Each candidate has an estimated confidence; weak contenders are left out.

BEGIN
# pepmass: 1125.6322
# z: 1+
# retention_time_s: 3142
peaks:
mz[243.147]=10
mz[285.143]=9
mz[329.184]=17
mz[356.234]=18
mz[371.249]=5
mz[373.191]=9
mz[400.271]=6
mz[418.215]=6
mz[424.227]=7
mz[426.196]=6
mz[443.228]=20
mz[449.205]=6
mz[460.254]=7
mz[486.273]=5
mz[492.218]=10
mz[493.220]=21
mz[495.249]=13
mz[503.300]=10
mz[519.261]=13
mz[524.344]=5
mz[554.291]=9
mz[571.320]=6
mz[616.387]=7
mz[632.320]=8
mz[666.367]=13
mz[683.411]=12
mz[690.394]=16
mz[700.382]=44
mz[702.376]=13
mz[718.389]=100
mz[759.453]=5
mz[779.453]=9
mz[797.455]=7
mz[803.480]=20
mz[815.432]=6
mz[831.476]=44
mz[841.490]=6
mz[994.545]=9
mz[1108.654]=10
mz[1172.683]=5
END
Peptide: SQINKFLYL
Posterior probability: 0.99
Other contenders: none in contention
Bond coverage: 6 of 8 | From protein: Autophagy-related protein 2 homolog A (ATG2A, Q2TAZ0) | Residues: 1535-1543 | Species: Homo sapiens | Precursor neutral mass: 1124.625 Da | Order taken from the database: S1-I3
Annotation:
internal NK 243.15
b_3 329.18
internal INK 356.23
internal FLY 424.23
b_4-NH3 426.20
b_4 443.23
internal INKF 503.30
b_5-NH3 554.29
b_5 571.32
y_5 683.41
a_6 690.39
b_6-H2O 700.38
b_6 718.39
y_6 797.46
a_7 803.48
b_7 831.48
b_8 994.55

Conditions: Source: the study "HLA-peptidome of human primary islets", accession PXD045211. Organism(s): Homo sapiens. Sample conditions: material: pancreatic islets; clinical group: non-diabetic donor; treatment: none (untreated); extract: HLA class I-bound peptides (W6/32 immunoprecipitation). Prep note: protease digestion skipped. The mass spectrometer used for acquisition was timsTOF SCP.